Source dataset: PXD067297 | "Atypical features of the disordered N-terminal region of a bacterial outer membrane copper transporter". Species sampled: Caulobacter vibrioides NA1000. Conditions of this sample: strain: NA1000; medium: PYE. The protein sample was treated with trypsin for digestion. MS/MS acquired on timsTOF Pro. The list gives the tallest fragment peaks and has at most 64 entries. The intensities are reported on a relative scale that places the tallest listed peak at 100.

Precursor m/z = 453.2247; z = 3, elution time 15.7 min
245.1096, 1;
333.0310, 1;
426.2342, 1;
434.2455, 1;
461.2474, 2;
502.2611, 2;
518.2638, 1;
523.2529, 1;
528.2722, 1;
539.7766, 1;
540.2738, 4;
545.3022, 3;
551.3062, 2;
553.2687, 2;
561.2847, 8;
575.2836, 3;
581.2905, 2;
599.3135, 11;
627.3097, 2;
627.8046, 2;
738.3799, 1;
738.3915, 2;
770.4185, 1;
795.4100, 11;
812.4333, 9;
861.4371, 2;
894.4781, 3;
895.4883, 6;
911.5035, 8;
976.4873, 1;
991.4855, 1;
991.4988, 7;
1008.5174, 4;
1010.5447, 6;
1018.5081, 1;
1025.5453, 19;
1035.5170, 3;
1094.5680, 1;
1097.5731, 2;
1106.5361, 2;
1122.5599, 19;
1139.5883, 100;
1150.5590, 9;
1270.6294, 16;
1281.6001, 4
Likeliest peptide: SMNNVGRPTRPE [99%]
Modifications: none | Elemental formula: C54H92N20O19S | Monoisotopic mass: 1356.6568 Da | Precursor error: -3.4 ppm | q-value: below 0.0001 | Protein match: Probable glycine dehydrogenase (decarboxylating) subunit 2 (gcvPB, A0A0H3CCC5) | Location: 2-13 | Taxon: Caulobacter vibrioides | Precursor neutral mass: 1356.652 Da | Residues the ladder does not order: G6-R7, T9-R10, P11-E12
Peaks accounted for:
mz,ion
1139.5883,y10
1122.5599,y10-17
1025.5453,y9
1270.6294,y11
795.4100,y7-17
599.3135,y5
812.4333,y7
911.5035,y8
1008.5174,y9-17
894.4781,y8-17
502.2611,y4
627.3097,y11-17^2+
738.3915,y6-17
245.1096,y2